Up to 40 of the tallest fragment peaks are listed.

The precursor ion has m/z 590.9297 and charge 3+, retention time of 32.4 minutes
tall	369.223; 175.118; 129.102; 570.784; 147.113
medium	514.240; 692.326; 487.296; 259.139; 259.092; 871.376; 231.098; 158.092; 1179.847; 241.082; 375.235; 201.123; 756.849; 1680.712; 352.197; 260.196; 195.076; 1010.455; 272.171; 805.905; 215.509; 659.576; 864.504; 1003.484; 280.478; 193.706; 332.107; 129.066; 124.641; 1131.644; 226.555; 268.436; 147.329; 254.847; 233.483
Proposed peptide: EEENEIREDEEPPR
Certainty: 99%
PTMs: none
Calculated mass: 1769.7704 Da
Precursor mass error: -1.8 ppm
Matched intensity: 50%
Bond coverage: 8 of 13
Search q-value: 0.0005
Protein match: E3 ubiquitin-protein ligase ZFP91 (ZFP91, Q96JP5)
Protein positions: 272-285
Organism: Homo sapiens
Neutral mass: 1769.767 Da
Stretches of unproven order: N4-E5, E8-E11
Ion assignments: 175.12 = y1, 272.17 = y2, 369.22 = y3, 871.38 = y7, 514.24 = y8++, 570.78 = y9++, 692.33 = y11++, 756.85 = y12++, 259.09 = b2, 158.09 = y1-NH3, 352.20 = y3-NH3, 1010.46 = y8-NH3, 241.08 = b2-H2O, 231.10 = a2

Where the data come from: Material from Homo sapiens was analysed. Sample conditions: strain: OCI-AML5; material: cells. Enzyme: trypsin. Acquired on Q Exactive HF with HCD.